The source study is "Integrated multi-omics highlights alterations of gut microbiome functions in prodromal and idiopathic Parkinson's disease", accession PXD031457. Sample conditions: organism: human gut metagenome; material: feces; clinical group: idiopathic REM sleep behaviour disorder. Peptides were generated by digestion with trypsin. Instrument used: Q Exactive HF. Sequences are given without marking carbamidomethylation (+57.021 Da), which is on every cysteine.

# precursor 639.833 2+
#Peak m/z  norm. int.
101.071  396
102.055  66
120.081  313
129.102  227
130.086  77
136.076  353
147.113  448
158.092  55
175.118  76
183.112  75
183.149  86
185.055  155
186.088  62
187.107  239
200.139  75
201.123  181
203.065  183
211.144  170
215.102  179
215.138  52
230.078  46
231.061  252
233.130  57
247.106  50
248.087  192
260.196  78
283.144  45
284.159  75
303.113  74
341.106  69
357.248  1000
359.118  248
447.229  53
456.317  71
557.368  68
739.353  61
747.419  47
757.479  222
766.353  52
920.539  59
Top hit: DDQYTVTVPLK
Match confidence: secure, 99%
Modified residues: none; Monoisotopic mass: 1277.6503 Da; Share of listed intensity explained: 68%; Order not fixed by the main ion series: T5-V6
Peak labels: Q immonium (101.07), y1-H2O (129.10), y1-NH3 (130.09), Y immonium (136.08), y1 (147.11), int. TV-H2O (183.11), int. PL-CO (183.15), int. TV (201.12), a2 (203.07), int. PL (211.14), b2 (231.06), y2 (260.20), b3-H2O (341.11), y3 (357.25), b3 (359.12), y4 (456.32), y5 (557.37), y7 (757.48), y8 (920.54)